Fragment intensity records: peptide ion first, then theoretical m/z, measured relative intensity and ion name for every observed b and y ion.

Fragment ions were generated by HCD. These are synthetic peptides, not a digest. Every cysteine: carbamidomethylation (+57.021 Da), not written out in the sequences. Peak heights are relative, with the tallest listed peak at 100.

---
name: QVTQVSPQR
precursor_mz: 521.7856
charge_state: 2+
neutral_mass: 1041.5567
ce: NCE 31
moz: [914.505, 815.437, 714.389, 586.331, 487.262, 457.241, 408.222, 400.230, 357.698, 329.182, 303.178, 244.135, 228.134, 175.119]
int: [6, 100, 29, 57, 96, 5, 10, 37, 3, 17, 3, 2, 31, 15]
assignment: ["y8", "y7", "y6", "y5", "y4", "b4", "y7++", "y3", "y6++", "b3", "y2", "y4++", "b2", "y1"]

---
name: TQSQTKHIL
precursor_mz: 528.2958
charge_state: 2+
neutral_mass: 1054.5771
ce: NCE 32
moz: [826.478, 811.406, 739.446, 674.347, 611.388, 546.252, 510.340, 477.772, 462.749, 413.743, 406.206, 382.245, 317.146, 245.186, 230.114]
int: [100, 15, 9, 4, 16, 3, 8, 9, 20, 9, 26, 37, 14, 20, 91]
assignment: ["y7", "b7", "y6", "b6", "y5", "b5", "y4", "y8++", "b8++", "y7++", "b7++", "y3", "b3", "y2", "b2"]

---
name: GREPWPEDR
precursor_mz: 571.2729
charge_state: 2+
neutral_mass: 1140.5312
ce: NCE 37
moz: [967.427, 928.416, 852.400, 799.373, 702.321, 626.305, 542.762, 516.241, 440.225, 419.188, 400.190, 343.172, 290.146, 214.130, 175.119]
int: [25, 9, 20, 52, 10, 27, 5, 50, 5, 4, 7, 19, 39, 20, 100]
assignment: ["b8", "y7", "b7", "y6", "y5", "b5", "y8++", "y4", "b4", "y3", "y6++", "b3", "y2", "b2", "y1"]

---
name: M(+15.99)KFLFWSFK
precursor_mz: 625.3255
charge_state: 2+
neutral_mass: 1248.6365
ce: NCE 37
moz: [1102.608, 974.513, 869.438, 827.445, 714.361, 683.359, 567.293, 551.808, 536.290, 423.206, 381.213, 342.183, 294.181, 276.138, 147.113]
int: [8, 71, 6, 63, 55, 7, 75, 3, 8, 34, 100, 9, 66, 47, 88]
assignment: ["y8", "y7", "b6", "y6", "y5", "b5", "y4", "y8++", "b4", "b3", "y3", "b5++", "y2", "b2", "y1"]

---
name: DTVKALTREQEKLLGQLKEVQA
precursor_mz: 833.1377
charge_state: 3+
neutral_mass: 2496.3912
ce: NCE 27
moz: [1141.166, 1140.650, 1091.631, 1091.115, 1027.584, 1026.594, 992.065, 985.568, 962.547, 935.523, 906.005, 885.515, 872.484, 841.975, 815.462, 813.465, 756.923, 700.381, 687.404, 636.333, 628.366, 613.877, 574.320, 515.282, 444.245, 317.182, 316.150, 218.114, 217.082]
int: [93, 73, 72, 28, 63, 32, 14, 25, 34, 15, 20, 11, 47, 16, 13, 100, 85, 60, 11, 18, 6, 8, 20, 11, 9, 14, 7, 49, 16]
assignment: ["y20++", "b20++", "y19++", "b19++", "y18++", "b18++", "y17++", "y9", "b17++", "y16++", "b16++", "b8", "y8", "b15++", "y7", "b14++", "b13++", "b12++", "y6", "b11++", "b6", "y11++", "y5", "b5", "b4", "y3", "b3", "y2", "b2"]

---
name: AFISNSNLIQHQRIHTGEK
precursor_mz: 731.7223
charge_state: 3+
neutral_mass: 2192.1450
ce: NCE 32
moz: [1233.645, 1105.586, 988.027, 931.485, 887.969, 840.469, 830.948, 787.432, 673.868, 617.326, 571.283, 434.225, 333.177, 332.197, 219.113, 147.113]
int: [16, 12, 39, 100, 30, 8, 15, 8, 8, 8, 9, 20, 10, 7, 43, 15]
assignment: ["y10", "y9", "y17++", "y16++", "y15++", "y7", "y14++", "y13++", "y11++", "y10++", "y5", "y4", "y3", "b3", "b2", "y1"]

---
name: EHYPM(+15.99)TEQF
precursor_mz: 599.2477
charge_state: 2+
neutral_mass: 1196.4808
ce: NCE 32
moz: [775.308, 674.260, 430.172, 294.145, 267.109, 166.086]
int: [26, 36, 100, 26, 42, 77]
assignment: ["b6", "b5", "b3", "y2", "b2", "y1"]

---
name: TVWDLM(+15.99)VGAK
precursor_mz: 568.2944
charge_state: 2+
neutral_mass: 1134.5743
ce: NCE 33
moz: [1034.534, 935.466, 918.439, 749.386, 634.359, 521.275, 517.771, 502.230, 468.236, 387.203, 374.240, 275.171, 218.150, 201.123, 147.113]
int: [1, 100, 1, 44, 26, 11, 1, 1, 6, 2, 15, 11, 2, 35, 3]
assignment: ["y9", "y8", "b8", "y7", "y6", "y5", "y9++", "b4", "y8++", "b3", "y4", "y3", "y2", "b2", "y1"]

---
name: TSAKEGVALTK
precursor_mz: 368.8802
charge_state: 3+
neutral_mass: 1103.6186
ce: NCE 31
moz: [857.473, 845.509, 744.389, 717.414, 673.352, 588.372, 574.283, 531.350, 517.262, 502.293, 458.777, 432.282, 423.258, 388.219, 361.245, 248.160, 216.644, 189.087, 181.126, 147.113]
int: [1, 12, 3, 59, 4, 40, 13, 6, 2, 20, 12, 54, 33, 3, 35, 100, 3, 23, 2, 61]
assignment: ["b9", "y8", "b8", "y7", "b7", "y6", "b6", "y5", "b5", "y10++", "y9++", "y4", "y8++", "b4", "y3", "y2", "y4++", "b2", "y3++", "y1"]

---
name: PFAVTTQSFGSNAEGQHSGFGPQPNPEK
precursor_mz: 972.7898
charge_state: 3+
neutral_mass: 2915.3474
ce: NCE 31
moz: [1479.698, 1294.617, 1251.568, 1201.044, 1157.559, 1150.520, 1086.491, 1070.526, 1042.975, 969.440, 866.437, 832.420, 745.388, 584.304, 516.282, 415.234, 373.208, 316.166, 245.128, 147.113]
int: [9, 15, 19, 14, 17, 7, 27, 13, 11, 10, 19, 8, 7, 38, 9, 21, 44, 100, 43, 7]
assignment: ["y14", "y12", "y24++", "y23++", "y11", "y22++", "y21++", "y10", "y20++", "y19++", "y8", "b8", "b7", "y5", "b5", "b4", "y3", "b3", "b2", "y1"]

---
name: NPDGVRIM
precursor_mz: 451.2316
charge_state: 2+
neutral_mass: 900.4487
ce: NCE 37
moz: [787.413, 690.360, 575.333, 518.312, 419.243, 394.210, 263.142, 212.103, 150.058]
int: [8, 84, 100, 15, 44, 10, 10, 4, 25]
assignment: ["y7", "y6", "y5", "y4", "y3", "y7++", "y2", "b2", "y1"]

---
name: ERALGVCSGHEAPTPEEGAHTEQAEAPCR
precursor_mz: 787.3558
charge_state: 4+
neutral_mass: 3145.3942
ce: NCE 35
moz: [1681.724, 1326.586, 1269.564, 1267.585, 1198.527, 1196.548, 1067.505, 1061.468, 1040.455, 975.934, 974.945, 960.420, 954.424, 940.416, 939.426, 930.446, 910.915, 891.889, 873.425, 846.394, 841.365, 831.378, 815.368, 786.393, 772.682, 739.659, 733.346, 729.668, 728.318, 703.319, 695.985, 682.822, 663.796, 635.286, 634.296, 632.282, 626.362, 599.767, 598.777, 561.246, 534.256, 527.294, 503.239, 470.272, 432.202, 286.151, 175.119]
int: [3, 8, 5, 7, 12, 6, 5, 35, 3, 22, 9, 28, 4, 37, 8, 48, 3, 7, 6, 8, 56, 24, 5, 5, 3, 4, 12, 3, 8, 20, 3, 4, 10, 24, 61, 15, 10, 39, 100, 2, 70, 4, 33, 5, 28, 3, 13]
assignment: ["y15", "y12", "y11", "b12", "y10", "b11", "b10", "y9", "y19++", "y18++", "b19++", "y8", "y27+++", "y17++", "b18++", "b9", "b17++", "y16++", "b8", "b16++", "y15++", "y7", "b23+++", "b7", "b22+++", "y20+++", "b14++", "b21+++", "y13++", "y6", "b20+++", "b13++", "y12++", "y11++", "b12++", "y5", "b6", "y10++", "b11++", "y15+++", "b10++", "b5", "y4", "b4", "y3", "b2", "y1"]